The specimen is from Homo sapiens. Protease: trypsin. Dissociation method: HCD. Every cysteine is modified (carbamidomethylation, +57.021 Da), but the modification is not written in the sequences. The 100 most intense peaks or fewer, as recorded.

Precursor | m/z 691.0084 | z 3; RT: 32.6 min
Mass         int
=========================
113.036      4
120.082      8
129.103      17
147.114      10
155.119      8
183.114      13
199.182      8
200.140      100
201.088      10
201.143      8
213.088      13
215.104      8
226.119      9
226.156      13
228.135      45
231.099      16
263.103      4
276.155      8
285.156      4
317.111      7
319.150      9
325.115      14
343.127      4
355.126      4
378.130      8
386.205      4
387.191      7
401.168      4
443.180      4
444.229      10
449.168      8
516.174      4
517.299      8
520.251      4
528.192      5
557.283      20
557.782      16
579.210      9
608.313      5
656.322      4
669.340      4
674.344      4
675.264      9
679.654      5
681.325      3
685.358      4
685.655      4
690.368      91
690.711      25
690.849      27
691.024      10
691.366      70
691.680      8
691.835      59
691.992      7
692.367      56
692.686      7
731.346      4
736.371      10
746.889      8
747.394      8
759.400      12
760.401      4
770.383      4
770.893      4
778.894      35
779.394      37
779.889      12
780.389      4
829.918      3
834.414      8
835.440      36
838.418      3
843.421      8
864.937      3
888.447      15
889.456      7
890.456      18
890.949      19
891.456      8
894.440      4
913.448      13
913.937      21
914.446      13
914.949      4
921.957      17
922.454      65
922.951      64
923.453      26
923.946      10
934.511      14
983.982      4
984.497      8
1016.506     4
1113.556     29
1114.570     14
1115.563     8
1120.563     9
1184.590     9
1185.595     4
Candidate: NLGTEPKM(+15.99)APQENQLQEK [0.99]
PTMs: oxidation on M8 | Formula: C86H143N25O32S | Precursor error: -0.9 ppm | Matched intensity: 51% | Bonds covered: 13 of 17 | Source protein: DNA repair protein XRCC4 (XRCC4, Q13426) | Species: Homo sapiens | Neutral mass: 2070.003 Da
Identified fragments:
y1-H2O+: 129.103
y1+: 147.114
a2+: 200.140
a2+ iso1: 201.143
internal TE-H2O: 213.088
internal PQ: 226.119
internal PK: 226.156
b2+: 228.135
internal TE: 231.099
y2+: 276.155
b3+: 285.156
b4+: 386.205
y3-NH3+: 387.191
internal PKM(+15.99)A: 444.229
y4+: 517.299
y9++: 557.283
y9++ iso1: 557.782
internal PKM(+15.99)APQ: 669.340
y13-CH4SO++: 746.889
y13-CH4SO++ iso1: 747.394
y6+: 759.400
y6+ iso1: 760.401
y13-NH3++: 770.383
y13++: 778.894
y13++ iso1: 779.394
y13++ iso2: 779.889
y13++ iso3: 780.389
b15++: 834.414
y14++: 843.421
y7+: 888.447
y7+ iso1: 889.456
y16-CH4SO++: 890.456
y16-H2O++: 913.448
y16-NH3++: 913.937
y16-NH3++ iso1: 914.446
y16-NH3++ iso2: 914.949
y16++: 922.454
y16++ iso1: 922.951
y16++ iso2: 923.453
y8+: 1016.506
y9+: 1113.556
y10+: 1184.590
y10+ iso1: 1185.595